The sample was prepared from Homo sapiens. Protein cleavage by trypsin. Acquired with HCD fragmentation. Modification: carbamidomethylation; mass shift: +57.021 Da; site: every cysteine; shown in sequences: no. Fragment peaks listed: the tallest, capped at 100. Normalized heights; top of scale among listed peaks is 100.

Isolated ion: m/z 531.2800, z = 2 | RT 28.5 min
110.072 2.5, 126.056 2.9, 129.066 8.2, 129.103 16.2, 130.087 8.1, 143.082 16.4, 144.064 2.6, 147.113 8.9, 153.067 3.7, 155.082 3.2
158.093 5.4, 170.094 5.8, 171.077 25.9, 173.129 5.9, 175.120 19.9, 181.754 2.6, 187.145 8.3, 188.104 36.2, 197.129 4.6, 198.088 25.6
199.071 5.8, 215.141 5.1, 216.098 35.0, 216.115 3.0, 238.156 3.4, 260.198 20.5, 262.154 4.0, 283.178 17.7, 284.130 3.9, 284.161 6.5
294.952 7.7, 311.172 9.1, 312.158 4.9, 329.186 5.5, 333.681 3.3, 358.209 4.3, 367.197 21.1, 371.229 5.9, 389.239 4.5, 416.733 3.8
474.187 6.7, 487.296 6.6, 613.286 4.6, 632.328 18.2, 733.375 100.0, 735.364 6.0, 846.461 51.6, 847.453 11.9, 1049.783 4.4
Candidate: NTITNEELK [high]
PTMs: none | Elemental formula: C44H76N12O18 | Calculated monoisotopic mass: 1060.5401 Da | Bond coverage: 6 of 8 | Organism: Homo sapiens | Order taken from the database: N1-T2, N5-E6
Ion assignments: 147.113 -> y1, 260.198 -> y2, 389.239 -> y3, 632.328 -> y5, 733.375 -> y6, 846.461 -> y7, 216.098 -> b2, 329.186 -> b3, 129.103 -> y1-H2O, 130.087 -> y1-NH3, 371.229 -> y3-H2O, 198.088 -> b2-H2O, 199.071 -> b2-NH3, 311.172 -> b3-H2O, 312.158 -> b3-NH3, 188.104 -> a2, 187.145 -> int. TI-CO, 197.129 -> int. TI-H2O, 215.141 -> int. TI, 474.187 -> int. TNEE